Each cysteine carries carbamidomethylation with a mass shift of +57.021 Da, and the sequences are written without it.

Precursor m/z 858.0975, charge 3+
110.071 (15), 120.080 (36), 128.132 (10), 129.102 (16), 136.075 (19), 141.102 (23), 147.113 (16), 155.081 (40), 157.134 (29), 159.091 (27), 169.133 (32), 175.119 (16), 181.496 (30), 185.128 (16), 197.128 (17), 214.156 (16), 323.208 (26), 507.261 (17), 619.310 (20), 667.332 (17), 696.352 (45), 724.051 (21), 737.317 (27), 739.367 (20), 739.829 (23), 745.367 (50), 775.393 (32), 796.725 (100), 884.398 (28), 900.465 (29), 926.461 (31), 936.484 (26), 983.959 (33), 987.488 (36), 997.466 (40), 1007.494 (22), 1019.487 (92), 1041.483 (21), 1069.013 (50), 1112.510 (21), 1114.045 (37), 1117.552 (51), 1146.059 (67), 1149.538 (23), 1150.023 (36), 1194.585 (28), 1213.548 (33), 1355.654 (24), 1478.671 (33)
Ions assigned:
- 796.725: y21+++
- 1019.487: y17++
- 1146.059: y20++
- 1117.552: y19++
- 1069.013: y18++
- 155.081: int. PG
- 997.466: y8
- 120.080: imm. F
- 987.488: y17-CH4SO++
- 1478.671: y12
- 983.959: y16++
- 1213.548: y10
- 169.133: int. PV-CO
- 926.461: y15++
- 157.134: a2
- 884.398: y7
- 1194.585: y21++
- 737.317: y6
- 739.829: y12++
- 1112.510: y9
- 197.128: int. PV
- 507.261: y4
- 129.102: y1-H2O
- 147.113: y1
- 185.128: b2
- 110.071: imm. H
Putative IDs:
  IAPGPVADLFLHQTDLFDDNM[Oxidation]VK (prob. 0.99)
Modified residues: oxidation on M21
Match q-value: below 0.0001
Organism: Toxoplasma gondii
Precursor neutral mass: 2571.271 Da
Residues whose order the peaks leave open: I1-A2, L9-L11, H12-Q13, N20-V22

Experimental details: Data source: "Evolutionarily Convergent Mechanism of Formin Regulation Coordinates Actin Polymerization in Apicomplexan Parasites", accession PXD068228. Sample: Toxoplasma gondii ME49. The protease here was trypsin. Mass spectrometer used: Orbitrap Eclipse.